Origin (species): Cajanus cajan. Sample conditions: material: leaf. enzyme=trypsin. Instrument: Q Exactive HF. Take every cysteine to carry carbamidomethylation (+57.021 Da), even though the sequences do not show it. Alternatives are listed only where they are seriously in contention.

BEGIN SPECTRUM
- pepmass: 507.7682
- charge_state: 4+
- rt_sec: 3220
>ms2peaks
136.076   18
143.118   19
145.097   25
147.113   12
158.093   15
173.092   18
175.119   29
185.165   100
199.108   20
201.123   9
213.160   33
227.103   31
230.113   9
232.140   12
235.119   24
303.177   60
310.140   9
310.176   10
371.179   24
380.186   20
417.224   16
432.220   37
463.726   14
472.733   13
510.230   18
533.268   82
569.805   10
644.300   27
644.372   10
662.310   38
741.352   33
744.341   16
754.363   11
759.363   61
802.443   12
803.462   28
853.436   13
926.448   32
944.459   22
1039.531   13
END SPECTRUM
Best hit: IVTAAEHPHLSIPETEAGR (prob. 90%)
Precursor error: +0.0 ppm
Share of listed intensity explained: 71%
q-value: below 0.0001
Neutral mass: 2027.044 Da
Order not shown by the fragments: I1-V2, T3-I12
Fragment annotation: 175.119 (y1), 232.140 (y2), 303.177 (y3), 432.220 (y4), 533.268 (y5), 662.310 (y6), 759.363 (y7), 380.186 (y7²⁺), 213.160 (b2), 158.093 (y1-NH3), 644.300 (y6-H2O), 741.352 (y7-H2O), 371.179 (y7-H2O²⁺), 569.805 (b11-H2O²⁺), 185.165 (a2), 145.097 (internal TA-CO), 173.092 (internal TA), 199.108 (internal PE-CO), 201.123 (internal VT), 227.103 (internal PE), 235.119 (internal HP)